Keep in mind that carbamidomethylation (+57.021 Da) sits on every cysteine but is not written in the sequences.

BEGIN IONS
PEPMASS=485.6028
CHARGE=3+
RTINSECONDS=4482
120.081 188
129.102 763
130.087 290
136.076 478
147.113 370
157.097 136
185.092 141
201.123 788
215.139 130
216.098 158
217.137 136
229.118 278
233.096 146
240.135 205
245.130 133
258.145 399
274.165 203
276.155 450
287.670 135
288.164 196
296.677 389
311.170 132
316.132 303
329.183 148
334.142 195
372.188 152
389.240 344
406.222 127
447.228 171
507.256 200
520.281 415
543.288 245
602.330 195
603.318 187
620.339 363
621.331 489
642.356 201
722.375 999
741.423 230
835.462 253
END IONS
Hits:
- YKNTLITTMIEK (prob. 99%)
Modified residues: none; Formula: C65H111N15O20S; Mass error: +1.0 ppm; Observed mass: 1453.787 Da; Order taken from the database: Y1-T4
Peaks accounted for: 147.113 y1, 276.155 y2, 389.240 y3, 520.281 y4, 621.331 y5, 311.170 y5++, 722.375 y6, 835.462 y7, 507.256 b4, 620.339 b5, 129.102 y1-H2O, 130.087 y1-NH3, 258.145 y2-H2O, 602.330 b5-H2O, 603.318 b5-NH3, 215.139 internal TL, 216.098 internal NT, 217.137 internal MI-CO, 233.096 internal TM, 245.130 internal MI, 316.132 internal TTM-H2O, 329.183 internal NTL, 334.142 internal TTM, 447.228 internal ITTM, 136.076 imm. Y

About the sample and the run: The analysed material came from Helicobacter cinaedi CCUG 18818 = ATCC BAA-847. The enzyme used for digestion was trypsin. Recorded on Q Exactive HF.